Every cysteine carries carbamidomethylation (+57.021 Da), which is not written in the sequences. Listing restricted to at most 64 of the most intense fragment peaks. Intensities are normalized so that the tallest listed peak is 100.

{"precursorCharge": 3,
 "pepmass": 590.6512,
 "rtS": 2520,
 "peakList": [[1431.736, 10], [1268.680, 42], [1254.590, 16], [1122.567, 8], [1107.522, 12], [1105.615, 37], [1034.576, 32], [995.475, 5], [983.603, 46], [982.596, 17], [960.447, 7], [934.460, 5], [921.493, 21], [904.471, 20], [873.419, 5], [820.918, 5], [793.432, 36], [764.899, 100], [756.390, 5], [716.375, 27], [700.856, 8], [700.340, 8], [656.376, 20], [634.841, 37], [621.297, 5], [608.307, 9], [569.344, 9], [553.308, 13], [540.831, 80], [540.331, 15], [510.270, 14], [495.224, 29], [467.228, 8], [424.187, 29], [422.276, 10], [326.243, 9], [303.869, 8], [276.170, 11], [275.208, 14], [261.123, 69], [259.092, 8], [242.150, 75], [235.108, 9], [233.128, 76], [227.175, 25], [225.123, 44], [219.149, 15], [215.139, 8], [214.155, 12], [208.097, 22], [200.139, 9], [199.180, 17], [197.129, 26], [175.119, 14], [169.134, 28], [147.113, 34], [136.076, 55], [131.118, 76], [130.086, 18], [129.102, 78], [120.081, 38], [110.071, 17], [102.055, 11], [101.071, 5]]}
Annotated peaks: 147.113: y_1, 275.208: y_2, 422.276: y_3, 569.344: y_4, 656.376: y_5, 793.432: y_6, 921.493: y_7, 1034.576: y_8, 1105.615: y_9, 553.308: y_9++, 1268.680: y_10, 634.841: y_10++, 1431.736: y_11, 716.375: y_11++, 764.899: y_12++, 510.270: y_12+++, 242.150: b_2, 129.102: y_1-H2O, 130.086: y_1-NH3, 904.471: y_7-NH3, 756.390: y_12-NH3++, 225.123: b_2-NH3, 214.155: a_2, 233.128: internal PY-CO, 235.108: internal YA, 261.123: internal PY, 276.170: internal FK, 424.187: internal PYY, 495.224: internal PYYA, 608.307: internal PYYAL, 101.071: Imm-Q, 110.071: Imm-H, 120.081: Imm-F, 136.076: Imm-Y
Call: IQPYYALQHSFFKK
Est. probability: 99%
Molecular formula: C87H124N20O20; Explained intensity: 67%; Cleavages seen: 12 of 13; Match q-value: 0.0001; Order taken from the database: I1-Q2

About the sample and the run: The biological material was derived from Homo sapiens. The sample: material: right atrium biopsy; clinical group: mitral valve regurgitation; fraction: 7. Protein cleavage by trypsin. The instrument in this experiment was Q Exactive; ions were fragmented by HCD.